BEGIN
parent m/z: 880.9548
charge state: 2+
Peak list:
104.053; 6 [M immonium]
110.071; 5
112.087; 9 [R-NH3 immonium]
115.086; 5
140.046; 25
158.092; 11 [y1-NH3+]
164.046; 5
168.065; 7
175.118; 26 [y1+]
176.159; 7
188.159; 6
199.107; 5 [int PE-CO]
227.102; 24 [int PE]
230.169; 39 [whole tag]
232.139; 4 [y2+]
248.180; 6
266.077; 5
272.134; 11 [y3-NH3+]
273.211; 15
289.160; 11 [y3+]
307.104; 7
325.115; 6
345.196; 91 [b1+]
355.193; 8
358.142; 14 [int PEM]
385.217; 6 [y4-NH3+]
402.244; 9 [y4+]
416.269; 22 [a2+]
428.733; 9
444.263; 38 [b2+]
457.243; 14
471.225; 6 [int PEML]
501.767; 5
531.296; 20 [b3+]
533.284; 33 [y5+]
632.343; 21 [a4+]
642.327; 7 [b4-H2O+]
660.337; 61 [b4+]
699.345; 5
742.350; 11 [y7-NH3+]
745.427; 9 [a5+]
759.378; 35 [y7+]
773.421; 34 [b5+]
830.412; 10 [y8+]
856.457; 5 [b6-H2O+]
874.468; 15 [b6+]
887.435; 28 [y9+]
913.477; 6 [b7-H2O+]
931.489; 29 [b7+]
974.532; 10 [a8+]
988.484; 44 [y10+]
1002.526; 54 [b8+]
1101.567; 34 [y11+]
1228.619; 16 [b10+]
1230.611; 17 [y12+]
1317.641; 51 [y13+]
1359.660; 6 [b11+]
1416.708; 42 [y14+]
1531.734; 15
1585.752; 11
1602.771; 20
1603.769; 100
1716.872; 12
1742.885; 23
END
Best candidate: (+229.16)-DVSEITGAPEMLGGR
ID confidence: 99%
Calculated mass: 1759.8977 Da
Explained intensity: 74%
Backbone bonds with an ion: 13 of 14
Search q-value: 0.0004

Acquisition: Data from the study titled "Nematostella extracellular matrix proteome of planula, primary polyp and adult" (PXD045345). Organism of origin: Nematostella vectensis. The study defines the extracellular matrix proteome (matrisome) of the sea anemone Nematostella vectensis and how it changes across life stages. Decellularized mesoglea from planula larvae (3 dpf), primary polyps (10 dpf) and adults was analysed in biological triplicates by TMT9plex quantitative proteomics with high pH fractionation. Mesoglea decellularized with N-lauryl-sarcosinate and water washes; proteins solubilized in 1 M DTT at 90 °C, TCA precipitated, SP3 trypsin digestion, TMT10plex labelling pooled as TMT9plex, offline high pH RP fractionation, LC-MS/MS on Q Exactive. The sample: material: decellularized mesoglea (extracellular matrix). Proteins were cut into peptides with trypsin. The experiment used Q Exactive as its mass spectrometer.